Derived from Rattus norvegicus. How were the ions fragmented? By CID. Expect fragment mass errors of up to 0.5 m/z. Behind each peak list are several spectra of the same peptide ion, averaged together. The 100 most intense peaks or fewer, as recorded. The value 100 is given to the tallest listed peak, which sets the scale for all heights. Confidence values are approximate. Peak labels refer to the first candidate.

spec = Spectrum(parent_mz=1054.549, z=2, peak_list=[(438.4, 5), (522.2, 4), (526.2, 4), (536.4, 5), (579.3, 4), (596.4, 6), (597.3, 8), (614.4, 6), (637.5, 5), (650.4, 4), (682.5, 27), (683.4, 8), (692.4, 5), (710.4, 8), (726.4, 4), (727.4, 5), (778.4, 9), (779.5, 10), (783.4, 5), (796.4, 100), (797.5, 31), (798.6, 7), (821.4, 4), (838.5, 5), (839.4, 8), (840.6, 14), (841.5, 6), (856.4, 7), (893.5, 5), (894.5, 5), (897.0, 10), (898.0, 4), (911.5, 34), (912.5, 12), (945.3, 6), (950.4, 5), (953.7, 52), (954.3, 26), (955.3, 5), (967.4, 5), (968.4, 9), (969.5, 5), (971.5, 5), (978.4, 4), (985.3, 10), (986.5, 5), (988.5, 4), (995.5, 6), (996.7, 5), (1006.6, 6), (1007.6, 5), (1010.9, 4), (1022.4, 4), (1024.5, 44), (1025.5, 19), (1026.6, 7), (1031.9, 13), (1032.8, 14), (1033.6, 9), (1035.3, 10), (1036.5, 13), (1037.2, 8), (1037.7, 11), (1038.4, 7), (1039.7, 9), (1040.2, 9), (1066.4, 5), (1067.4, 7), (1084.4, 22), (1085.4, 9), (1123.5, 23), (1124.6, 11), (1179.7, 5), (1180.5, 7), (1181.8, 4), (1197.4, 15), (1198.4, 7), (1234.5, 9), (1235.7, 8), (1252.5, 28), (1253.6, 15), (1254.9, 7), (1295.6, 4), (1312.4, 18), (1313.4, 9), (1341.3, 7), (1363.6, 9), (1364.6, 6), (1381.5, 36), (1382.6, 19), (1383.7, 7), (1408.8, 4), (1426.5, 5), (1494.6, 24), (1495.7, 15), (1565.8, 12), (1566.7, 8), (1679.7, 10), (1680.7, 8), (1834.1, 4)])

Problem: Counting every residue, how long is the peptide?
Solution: 18 residues long.

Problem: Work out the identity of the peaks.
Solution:
ion	m/z
y6	796.4
y7	911.5
y8	1024.5
y9	1123.5
y10	1252.5
y11	1381.5
y12	1494.6
y13	1565.8
y13++	783.4
y14	1679.7
y14++	840.6
y15++	897.0
y16++	953.7
y17++	1010.9
b7	727.4
b8	856.4
b9	985.3
b10	1084.4
b11	1197.4
b12	1312.4
b13	1426.5
y6-H2O	778.4
y10-H2O	1234.5
y11-H2O	1363.6
b5-NH3	526.2
b6-NH3	597.3
b7-NH3	710.4
b8-H2O	838.5
b8-NH3	839.4
b9-H2O	967.4
b9-NH3	968.4
b10-H2O	1066.4
b10-NH3	1067.4
b11-NH3	1180.5
b12-NH3	1295.6
y5 or y11-H2O++	682.5
y6 13C	797.5
y7 13C	912.5
b9-NH3 13C	969.5
y8 13C	1025.5
b10 13C	1085.4
y9 13C	1124.6
b11 13C	1198.4
y10-H2O 13C	1235.7
y10 13C	1253.6
b12 13C	1313.4
y11 13C	1382.6
y12 13C	1495.7
y13 13C	1566.7
y14 13C	1680.7

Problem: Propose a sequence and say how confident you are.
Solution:
1. SDLLNALEEVIDNPFYKK (0.99)

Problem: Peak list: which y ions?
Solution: y6, y7, y8, y9, y10, y11, y12, y13, y14, y15, y16 and y17.

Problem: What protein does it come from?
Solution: UDP-glucuronosyltransferase 2B15 (Ugt2b15, P36511), residues 424 to 441.

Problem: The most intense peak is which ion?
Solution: The annotation at m/z 796.4 is y6, which stands for the last 6 residues (NPFYKK), charge 1+.

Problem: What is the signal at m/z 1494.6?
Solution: The ion at m/z 1494.6 is y12, corresponding to the last 12 residues (LEEVIDNPFYKK), charge 1+.